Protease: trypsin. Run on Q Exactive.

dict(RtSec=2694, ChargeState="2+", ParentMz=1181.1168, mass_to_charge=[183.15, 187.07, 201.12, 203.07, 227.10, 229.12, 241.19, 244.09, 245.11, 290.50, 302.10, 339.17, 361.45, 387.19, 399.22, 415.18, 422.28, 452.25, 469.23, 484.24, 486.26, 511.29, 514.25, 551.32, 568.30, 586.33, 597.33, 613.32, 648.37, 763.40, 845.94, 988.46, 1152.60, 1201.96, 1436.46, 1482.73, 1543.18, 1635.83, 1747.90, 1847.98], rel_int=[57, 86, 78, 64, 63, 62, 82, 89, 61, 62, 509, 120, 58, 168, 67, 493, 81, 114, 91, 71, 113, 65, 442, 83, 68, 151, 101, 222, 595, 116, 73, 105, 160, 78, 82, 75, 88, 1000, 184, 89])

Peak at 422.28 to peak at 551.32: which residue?
Peak-to-peak difference 129.04; matches glutamate (E), residue mass 129.04.

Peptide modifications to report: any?
No reportable modification.

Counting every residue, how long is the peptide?
Residue count: 21.

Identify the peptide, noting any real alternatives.
DADLVVLPTDAVLFEDPEFKK, 99%

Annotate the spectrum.
| m/z | ion |
|---|---|
| 422.28 | y3+ |
| 551.32 | y4+ |
| 648.37 | y5+ |
| 763.40 | y6+ |
| 1152.60 | y9+ |
| 1635.83 | y14+ |
| 1847.98 | y16+ |
| 187.07 | b2+ |
| 302.10 | b3+ |
| 415.18 | b4+ |
| 514.25 | b5+ |
| 613.32 | b6+ |
| 387.19 | a4+ |
| 486.26 | a5+ |
| 201.12 | internal-DL-CO |
| 227.10 | internal-PE |
| 229.12 | internal-DL |
| 399.22 | internal-ADLV |
| 484.24 | internal-PTDAV |
| 597.33 | internal-PTDAVL |

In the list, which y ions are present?
y3, y4, y5, y6, y9, y14 and y16.